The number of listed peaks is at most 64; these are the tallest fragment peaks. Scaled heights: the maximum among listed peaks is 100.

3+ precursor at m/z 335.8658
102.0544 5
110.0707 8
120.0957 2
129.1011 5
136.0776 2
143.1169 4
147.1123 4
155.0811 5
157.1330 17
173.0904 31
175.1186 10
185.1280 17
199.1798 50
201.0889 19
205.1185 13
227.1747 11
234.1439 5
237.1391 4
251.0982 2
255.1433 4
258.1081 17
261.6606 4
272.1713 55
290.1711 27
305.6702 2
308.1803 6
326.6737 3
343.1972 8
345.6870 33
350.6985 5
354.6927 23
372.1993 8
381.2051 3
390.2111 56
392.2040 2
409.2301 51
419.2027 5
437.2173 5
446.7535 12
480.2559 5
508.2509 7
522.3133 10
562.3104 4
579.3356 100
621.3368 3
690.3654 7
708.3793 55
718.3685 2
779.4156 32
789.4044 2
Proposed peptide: LLAEGIHPR, probability 99%
Elemental formula: C45H76N14O12
Theoretical neutral mass: 1004.5767 Da
Intensity explained: 89%
Cleavages seen: 8 of 8
What each peak is: 175.1186 -> y1, 272.1713 -> y2, 409.2301 -> y3, 205.1185 -> y3(2+), 522.3133 -> y4, 261.6606 -> y4(2+), 579.3356 -> y5, 290.1711 -> y5(2+), 708.3793 -> y6, 354.6927 -> y6(2+), 779.4156 -> y7, 390.2111 -> y7(2+), 446.7535 -> y8(2+), 227.1747 -> b2, 255.1433 -> y2-NH3, 392.2040 -> y3-NH3, 562.3104 -> y5-NH3, 690.3654 -> y6-H2O, 345.6870 -> y6-H2O(2+), 381.2051 -> y7-H2O(2+), 199.1798 -> a2, 157.1330 -> int. LA-CO, 173.0904 -> int. AE-CO, 185.1280 -> int. LA, 201.0889 -> int. AE, 258.1081 -> int. AEG, 437.2173 -> int. EGIH, 102.0544 -> E immonium, 110.0707 -> H immonium

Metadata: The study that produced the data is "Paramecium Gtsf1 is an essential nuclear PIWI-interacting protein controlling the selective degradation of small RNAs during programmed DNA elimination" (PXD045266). The biological source of the sample is Paramecium triaurelia. Experimental condition: strain: 51; material: whole cells; time: about 1.5 h before onset of autogamy; extract: anti-FLAG immunoprecipitation. Proteolysis was carried out with trypsin. Which instrument? LTQ Orbitrap Elite.